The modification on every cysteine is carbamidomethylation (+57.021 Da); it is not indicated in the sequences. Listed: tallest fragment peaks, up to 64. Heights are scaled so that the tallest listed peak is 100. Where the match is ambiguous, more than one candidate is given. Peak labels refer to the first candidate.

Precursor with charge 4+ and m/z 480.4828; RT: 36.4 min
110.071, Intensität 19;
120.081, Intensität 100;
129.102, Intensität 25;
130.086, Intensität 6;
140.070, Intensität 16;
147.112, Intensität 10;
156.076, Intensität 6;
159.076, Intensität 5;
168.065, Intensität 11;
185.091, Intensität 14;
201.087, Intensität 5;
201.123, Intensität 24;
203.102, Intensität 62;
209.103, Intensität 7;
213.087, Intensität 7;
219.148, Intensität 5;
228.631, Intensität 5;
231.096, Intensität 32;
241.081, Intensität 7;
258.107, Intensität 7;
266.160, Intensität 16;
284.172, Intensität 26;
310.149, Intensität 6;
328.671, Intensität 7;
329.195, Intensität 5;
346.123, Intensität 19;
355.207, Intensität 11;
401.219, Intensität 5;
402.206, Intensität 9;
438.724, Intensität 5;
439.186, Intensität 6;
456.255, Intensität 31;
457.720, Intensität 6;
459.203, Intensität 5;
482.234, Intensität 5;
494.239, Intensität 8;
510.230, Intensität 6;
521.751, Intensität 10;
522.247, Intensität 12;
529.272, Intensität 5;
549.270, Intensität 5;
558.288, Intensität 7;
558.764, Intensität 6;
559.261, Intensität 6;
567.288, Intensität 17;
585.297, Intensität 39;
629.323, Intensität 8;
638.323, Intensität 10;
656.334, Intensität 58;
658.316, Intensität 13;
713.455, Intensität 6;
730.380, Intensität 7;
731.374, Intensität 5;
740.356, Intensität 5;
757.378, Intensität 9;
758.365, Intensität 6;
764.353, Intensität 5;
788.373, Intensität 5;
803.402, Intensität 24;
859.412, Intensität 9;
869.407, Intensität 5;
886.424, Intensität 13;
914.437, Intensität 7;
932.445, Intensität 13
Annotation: 147.112 is y(1) | 284.172 is y(2) | 355.207 is y(3) | 456.255 is y(4) | 228.631 is y(4)^2 | 585.297 is y(5) | 656.334 is y(6) | 328.671 is y(6)^2 | 803.402 is y(7) | 402.206 is y(7)^2 | 932.445 is y(8) | 231.096 is b(2) | 346.123 is b(3) | 459.203 is b(4) | 788.373 is b(7) | 859.412 is b(8) | 494.239 is b(9)^2 | 558.764 is b(10)^2 | 129.102 is y(1)-H2O | 130.086 is y(1)-NH3 | 266.160 is y(2)-H2O | 567.288 is y(5)-H2O | 638.323 is y(6)-H2O | 914.437 is y(8)-H2O | 457.720 is y(8)-H2O^2 | 521.751 is y(9)-H2O^2 | 213.087 is b(2)-H2O | 203.102 is a(2) | 159.076 is SA internal | 201.087 is AE internal | 209.103 is AH internal | 258.107 is QQ(deam) internal | 310.149 is TAH internal | 110.071 is Imm-H | 120.081 is Imm-F | 559.261 is b(10)^2 M+1
ID: TEDLKNSAQQ(deam)FAETAHK (95%)
Elemental formula: C81H127N23O31 | Theoretical neutral mass: 1917.9068 Da | Mass error: -2.5 ppm | Share of listed intensity explained: 74% | Backbone bonds with an ion: 13 of 16 | From protein: Syntaxin-binding protein 6 (STXBP6, Q8NFX7) | Position in protein: 187-203 | Species: Homo sapiens

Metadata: The sample was prepared from Homo sapiens. Enzyme used for proteolysis: trypsin. MS2 fragmentation method: HCD.